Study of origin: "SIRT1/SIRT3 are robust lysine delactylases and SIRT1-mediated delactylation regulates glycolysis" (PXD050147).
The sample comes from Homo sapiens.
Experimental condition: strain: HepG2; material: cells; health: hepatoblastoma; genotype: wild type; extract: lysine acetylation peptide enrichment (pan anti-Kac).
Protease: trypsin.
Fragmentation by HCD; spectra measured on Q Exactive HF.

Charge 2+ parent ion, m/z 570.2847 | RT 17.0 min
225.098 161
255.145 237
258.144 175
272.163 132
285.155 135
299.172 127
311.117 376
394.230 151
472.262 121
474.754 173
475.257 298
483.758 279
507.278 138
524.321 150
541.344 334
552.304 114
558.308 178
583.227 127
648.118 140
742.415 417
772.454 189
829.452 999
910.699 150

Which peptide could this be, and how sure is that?
[Acetyl]-MHSSNPK[Acetyl]VR (prob. 0.99)

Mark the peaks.
225.098 [HS internal] | 311.117 [b2] | 474.754 [y8-H2O(2+)] | 483.758 [y8(2+)] | 524.321 [y4-NH3] | 541.344 [y4] | 742.415 [y6] | 829.452 [y7]

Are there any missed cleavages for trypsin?
None.

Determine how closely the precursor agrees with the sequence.
Calc. m/z 570.2849, error -0.4 ppm.

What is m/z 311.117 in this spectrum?
m/z 311.117 represents b2, namely the first 2 residues (MH), charge 1+.

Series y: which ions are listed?
y4, y6, y7 and y8.